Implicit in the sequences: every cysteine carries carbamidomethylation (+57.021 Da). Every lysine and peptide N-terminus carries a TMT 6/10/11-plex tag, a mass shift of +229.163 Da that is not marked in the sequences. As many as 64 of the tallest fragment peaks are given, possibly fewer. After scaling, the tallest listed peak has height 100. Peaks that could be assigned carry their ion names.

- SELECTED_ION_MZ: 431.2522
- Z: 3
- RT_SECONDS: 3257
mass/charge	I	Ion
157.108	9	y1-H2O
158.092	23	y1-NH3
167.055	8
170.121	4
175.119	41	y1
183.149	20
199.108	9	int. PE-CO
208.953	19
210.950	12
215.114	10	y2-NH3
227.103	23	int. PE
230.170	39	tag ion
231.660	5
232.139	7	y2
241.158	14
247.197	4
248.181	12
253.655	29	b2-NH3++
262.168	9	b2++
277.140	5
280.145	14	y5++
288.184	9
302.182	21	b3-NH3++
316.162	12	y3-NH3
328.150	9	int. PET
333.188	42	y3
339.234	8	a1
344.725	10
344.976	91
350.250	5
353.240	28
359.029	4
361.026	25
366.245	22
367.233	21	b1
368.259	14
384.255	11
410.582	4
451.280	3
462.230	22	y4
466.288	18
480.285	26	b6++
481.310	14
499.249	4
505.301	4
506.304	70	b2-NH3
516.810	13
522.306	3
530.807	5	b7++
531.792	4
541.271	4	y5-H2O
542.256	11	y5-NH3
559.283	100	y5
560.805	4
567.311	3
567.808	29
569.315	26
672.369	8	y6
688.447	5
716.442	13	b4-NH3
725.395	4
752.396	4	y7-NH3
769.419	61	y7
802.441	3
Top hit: HRPLPETGR
Confidence: 0.99
Mods: only the fixed ones; Molecular formula: C53[13C]4H95N18[15N]O15; Monoisotopic mass: 1290.7360 Da; Precursor mass error: -0.9 ppm; Bond coverage: 8 of 8; Protein match: Type III endosome membrane protein TEMP (C1orf210, Q8IVY1); Organism: Homo sapiens; Neutral mass: 1290.735 Da; Order taken from the database: none

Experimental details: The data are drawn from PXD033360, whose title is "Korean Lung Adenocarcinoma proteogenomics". Sampled organism(s): Homo sapiens. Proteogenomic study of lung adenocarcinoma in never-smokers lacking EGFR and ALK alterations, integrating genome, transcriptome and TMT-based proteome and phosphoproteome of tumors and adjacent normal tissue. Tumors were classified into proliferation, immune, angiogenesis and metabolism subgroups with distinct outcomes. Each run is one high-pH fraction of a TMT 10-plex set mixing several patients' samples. Experimental condition: material: lung tissue; clinical group: never-smoker lung adenocarcinoma without EGFR or ALK alteration; extract: tryptic peptides, high-pH reversed-phase fraction, global proteome; fraction: 4. The proteins were cleaved with trypsin. The peptide ions were fragmented by HCD; the mass spectrometer was Q Exactive.